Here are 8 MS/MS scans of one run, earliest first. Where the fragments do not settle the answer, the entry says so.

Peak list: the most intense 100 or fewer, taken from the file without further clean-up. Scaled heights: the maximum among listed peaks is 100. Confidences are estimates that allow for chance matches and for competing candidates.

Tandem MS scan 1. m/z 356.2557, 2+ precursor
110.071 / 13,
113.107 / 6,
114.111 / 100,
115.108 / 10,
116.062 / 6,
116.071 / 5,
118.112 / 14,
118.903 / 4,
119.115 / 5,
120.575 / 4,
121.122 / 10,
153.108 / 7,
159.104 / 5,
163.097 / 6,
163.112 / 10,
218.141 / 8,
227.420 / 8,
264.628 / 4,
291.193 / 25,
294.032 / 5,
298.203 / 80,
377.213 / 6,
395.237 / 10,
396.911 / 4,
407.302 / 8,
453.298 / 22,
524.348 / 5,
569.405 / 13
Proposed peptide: no reliable match

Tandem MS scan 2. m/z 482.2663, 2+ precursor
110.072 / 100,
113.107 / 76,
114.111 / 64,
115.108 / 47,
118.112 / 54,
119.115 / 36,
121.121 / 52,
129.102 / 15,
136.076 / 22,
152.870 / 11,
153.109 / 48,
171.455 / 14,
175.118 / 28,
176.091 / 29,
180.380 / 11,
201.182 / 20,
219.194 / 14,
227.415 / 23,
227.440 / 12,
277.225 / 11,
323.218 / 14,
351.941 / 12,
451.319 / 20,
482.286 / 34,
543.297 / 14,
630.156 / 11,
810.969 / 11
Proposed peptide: no reliable match

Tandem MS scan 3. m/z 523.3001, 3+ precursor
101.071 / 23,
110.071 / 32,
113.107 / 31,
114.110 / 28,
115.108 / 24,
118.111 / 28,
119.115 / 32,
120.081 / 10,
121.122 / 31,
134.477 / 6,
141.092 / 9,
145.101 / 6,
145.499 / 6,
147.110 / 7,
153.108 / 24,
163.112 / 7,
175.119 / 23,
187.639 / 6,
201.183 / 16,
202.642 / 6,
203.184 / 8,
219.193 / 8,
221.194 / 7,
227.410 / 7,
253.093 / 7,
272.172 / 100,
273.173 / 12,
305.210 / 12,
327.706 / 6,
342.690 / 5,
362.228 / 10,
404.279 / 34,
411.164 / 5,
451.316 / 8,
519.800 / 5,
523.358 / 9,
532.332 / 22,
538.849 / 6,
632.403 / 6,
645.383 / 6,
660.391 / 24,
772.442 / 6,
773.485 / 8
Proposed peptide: (itraq8)-VQQILASHDPR
Confidence: 65%
Matched peaks:
y2: 272.17
b1: 404.28
Imm-H: 110.07
reporter ion: 119.12
reporter ion: 121.12
reporter ion: 113.11
reporter ion: 114.11
reporter ion: 118.11
reporter ion: 115.11
b3: 660.39
Imm-Q: 101.07
y1: 175.12
b2: 532.33
cleaved tag: 305.21
y2 M+1: 273.17
b4: 773.49
int HD: 253.09
a3: 632.40
int ASHD: 411.16

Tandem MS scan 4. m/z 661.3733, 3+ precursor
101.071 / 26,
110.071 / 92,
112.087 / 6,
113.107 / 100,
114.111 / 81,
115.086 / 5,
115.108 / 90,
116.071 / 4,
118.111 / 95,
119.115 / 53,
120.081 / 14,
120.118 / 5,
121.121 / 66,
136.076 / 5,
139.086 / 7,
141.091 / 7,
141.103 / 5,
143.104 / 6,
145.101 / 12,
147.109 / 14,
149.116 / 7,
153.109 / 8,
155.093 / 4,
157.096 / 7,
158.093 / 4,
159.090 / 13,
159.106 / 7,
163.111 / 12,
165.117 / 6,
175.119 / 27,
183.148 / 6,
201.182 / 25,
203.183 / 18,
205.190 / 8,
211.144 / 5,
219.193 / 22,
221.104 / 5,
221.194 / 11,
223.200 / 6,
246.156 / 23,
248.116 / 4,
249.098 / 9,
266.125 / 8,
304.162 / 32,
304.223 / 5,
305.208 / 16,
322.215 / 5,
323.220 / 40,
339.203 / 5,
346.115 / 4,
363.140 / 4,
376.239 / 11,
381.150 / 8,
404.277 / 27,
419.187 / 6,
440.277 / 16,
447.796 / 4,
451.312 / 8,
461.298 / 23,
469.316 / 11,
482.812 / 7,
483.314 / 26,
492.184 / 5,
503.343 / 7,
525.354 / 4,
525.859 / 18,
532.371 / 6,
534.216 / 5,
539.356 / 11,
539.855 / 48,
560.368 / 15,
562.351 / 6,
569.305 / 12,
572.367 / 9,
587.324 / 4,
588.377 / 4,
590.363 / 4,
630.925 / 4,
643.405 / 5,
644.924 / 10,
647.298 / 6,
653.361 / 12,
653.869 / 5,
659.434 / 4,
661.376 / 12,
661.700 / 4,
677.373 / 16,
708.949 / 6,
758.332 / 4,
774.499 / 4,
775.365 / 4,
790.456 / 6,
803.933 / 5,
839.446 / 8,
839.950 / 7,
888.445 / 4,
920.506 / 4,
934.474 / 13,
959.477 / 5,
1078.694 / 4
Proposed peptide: (itraq8)-AVSDLLQPERPPEAR
Confidence: 75%
Matched peaks:
reporter ion: 113.11
reporter ion: 118.11
reporter ion: 115.11
reporter ion: 114.11
reporter ion: 121.12
reporter ion: 119.12
y1: 175.12
Imm-Q: 101.07
y2: 246.16
b4: 677.37
y8-NH3: 934.47
prec³⁺: 661.38
y5: 569.31
b5: 790.46
Imm-R-NH3: 112.09
b3: 562.35
reporter ion: 120.12
y14²⁺: 803.93
y1-NH3: 158.09

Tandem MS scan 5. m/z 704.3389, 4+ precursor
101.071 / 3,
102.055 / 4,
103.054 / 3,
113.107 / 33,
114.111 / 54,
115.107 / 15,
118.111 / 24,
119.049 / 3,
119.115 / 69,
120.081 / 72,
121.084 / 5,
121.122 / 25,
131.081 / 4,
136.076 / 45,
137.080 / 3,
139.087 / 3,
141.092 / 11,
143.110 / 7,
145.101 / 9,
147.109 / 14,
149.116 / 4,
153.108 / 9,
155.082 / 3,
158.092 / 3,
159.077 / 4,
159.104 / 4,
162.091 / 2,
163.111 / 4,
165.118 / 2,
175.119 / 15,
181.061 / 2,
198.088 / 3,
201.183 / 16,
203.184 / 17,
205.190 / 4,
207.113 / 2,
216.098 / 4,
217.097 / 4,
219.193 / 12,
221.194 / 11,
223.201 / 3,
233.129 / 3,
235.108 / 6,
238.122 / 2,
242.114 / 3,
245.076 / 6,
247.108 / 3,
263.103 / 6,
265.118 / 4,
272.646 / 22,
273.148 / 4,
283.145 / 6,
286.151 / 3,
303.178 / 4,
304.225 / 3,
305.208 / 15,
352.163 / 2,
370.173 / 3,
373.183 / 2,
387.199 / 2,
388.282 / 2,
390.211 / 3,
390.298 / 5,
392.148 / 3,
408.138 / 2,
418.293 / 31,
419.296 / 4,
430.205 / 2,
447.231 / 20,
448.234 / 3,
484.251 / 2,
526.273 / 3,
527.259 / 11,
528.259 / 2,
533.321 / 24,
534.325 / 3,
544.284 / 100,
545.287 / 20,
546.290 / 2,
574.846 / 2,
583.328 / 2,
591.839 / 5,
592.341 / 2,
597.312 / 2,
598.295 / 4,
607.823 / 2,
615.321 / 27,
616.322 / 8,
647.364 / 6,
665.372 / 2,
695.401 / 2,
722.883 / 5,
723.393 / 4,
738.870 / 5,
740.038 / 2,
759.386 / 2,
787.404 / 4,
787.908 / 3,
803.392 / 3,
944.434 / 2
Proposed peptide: unidentified

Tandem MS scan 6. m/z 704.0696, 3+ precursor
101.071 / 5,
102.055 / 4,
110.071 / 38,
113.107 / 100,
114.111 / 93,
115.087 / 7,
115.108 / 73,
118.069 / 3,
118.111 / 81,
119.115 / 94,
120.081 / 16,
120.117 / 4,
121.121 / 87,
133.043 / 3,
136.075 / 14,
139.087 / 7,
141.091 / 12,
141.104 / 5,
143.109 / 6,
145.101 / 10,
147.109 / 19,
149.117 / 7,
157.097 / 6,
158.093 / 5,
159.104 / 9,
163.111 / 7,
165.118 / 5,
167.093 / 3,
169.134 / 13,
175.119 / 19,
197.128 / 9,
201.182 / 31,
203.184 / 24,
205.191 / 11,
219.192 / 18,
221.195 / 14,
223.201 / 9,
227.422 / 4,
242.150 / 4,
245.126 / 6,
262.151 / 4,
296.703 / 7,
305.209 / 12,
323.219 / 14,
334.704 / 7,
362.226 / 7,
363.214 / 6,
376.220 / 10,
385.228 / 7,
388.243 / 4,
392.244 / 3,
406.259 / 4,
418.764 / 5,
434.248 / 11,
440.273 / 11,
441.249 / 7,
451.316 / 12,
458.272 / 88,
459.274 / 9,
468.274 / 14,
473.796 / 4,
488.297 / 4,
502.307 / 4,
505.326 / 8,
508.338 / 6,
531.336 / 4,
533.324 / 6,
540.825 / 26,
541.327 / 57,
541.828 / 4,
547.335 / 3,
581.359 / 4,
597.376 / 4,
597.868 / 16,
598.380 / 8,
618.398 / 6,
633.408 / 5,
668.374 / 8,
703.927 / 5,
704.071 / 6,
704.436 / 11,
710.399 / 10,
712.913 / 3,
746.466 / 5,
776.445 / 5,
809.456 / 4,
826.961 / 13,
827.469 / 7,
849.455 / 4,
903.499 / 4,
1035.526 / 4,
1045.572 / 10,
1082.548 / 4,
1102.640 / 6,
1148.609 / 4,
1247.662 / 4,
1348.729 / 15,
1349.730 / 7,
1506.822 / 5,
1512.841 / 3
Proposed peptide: (itraq8)-TVLQYRPVYIDPVSR
Confidence: 95%
Matched peaks:
reporter ion: 113.11
reporter ion: 119.12
reporter ion: 114.11
y4: 458.27
reporter ion: 121.12
reporter ion: 118.11
reporter ion: 115.11
y1: 175.12
Imm-Y: 136.08
b11²⁺: 826.96
int VYI: 376.22
y9: 1045.57
y4 M+1: 459.27
y6-H2O: 668.37
b2: 505.33
y4-NH3: 441.25
b11²⁺ M+1: 827.47
y2-NH3: 245.13
prec³⁺: 704.07
b6²⁺: 533.32
Imm-Q: 101.07
b4: 746.47
y1-NH3: 158.09
b1: 406.26
reporter ion: 120.12
y7: 849.46
y2: 262.15
b9²⁺: 712.91

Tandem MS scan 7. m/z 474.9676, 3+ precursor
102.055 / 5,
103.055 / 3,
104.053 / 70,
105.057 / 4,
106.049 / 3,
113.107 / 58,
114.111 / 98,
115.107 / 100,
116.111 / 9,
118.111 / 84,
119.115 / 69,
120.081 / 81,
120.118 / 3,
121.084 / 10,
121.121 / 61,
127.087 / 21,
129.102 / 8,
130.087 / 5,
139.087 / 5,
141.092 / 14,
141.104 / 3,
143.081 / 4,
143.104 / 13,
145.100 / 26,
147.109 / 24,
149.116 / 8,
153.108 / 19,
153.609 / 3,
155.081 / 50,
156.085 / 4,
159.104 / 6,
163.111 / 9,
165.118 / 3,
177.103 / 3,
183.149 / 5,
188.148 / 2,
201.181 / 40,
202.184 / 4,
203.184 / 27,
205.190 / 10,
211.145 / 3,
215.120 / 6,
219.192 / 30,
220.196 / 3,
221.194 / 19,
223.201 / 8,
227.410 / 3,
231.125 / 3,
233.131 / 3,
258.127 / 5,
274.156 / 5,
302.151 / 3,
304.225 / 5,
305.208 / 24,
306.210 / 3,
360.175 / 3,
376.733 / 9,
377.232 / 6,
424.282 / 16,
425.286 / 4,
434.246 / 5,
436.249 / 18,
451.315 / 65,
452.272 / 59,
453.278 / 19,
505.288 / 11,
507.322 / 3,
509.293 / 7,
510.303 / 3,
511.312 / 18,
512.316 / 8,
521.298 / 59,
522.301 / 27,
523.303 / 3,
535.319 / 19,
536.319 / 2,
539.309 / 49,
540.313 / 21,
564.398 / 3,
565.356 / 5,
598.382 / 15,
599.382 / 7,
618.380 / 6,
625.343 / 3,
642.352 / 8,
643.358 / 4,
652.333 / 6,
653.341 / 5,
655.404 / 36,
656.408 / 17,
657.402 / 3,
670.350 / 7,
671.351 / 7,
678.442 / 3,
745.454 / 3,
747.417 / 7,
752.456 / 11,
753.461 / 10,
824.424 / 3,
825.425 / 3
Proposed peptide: (itraq8)-MVPLLNK(itraq8)
Confidence: 50%
Matched peaks:
reporter ion: 115.11
reporter ion: 114.11
reporter ion: 118.11
Imm-M: 104.05
reporter ion: 119.12
y1: 451.32
reporter ion: 121.12
reporter ion: 113.11
cleaved tag: 305.21
b2: 535.32
b1: 436.25
reporter ion: 116.11
y2: 565.36
Imm-M M+1: 105.06
a2: 507.32
cleaved tag M+1: 306.21
b4: 745.45
reporter ion: 120.12
y3: 678.44
b2 M+1: 536.32
Probable second peptide in the scan: (itraq8)-FSMPGFK(itraq8) (3+, m/z 474.60): b2 539.31, y2 598.38, y3 655.40, b3 670.35, y4 752.46, b5 824.42

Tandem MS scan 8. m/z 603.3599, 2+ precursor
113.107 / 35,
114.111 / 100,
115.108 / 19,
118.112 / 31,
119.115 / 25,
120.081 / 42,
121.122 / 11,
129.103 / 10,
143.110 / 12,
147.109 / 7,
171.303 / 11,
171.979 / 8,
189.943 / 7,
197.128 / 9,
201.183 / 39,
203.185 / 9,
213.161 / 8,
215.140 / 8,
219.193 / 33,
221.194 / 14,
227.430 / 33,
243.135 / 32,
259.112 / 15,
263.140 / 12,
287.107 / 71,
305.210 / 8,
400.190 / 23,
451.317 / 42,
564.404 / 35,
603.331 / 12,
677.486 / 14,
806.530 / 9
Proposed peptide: (ac)-M(ox)PLELIK(itraq8)
Confidence: 75%
Matched peaks:
reporter ion: 114.11
b2: 287.11
y1: 451.32
reporter ion: 113.11
y2: 564.40
int LE: 243.14
reporter ion: 118.11
reporter ion: 119.12
b3: 400.19
reporter ion: 115.11
a2: 259.11
y3: 677.49
reporter ion: 121.12
y4: 806.53
int LE-CO: 215.14
cleaved tag: 305.21

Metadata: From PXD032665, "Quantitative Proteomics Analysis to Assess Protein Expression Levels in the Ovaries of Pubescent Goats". Source organism: Capra hircus. Recorded for this sample: strain: Anhui white goat; material: ovary; itraq mix: prepubertal and pubertal ovaries. Proteins were subjected to digestion with trypsin. MS instrument: Q Exactive HF.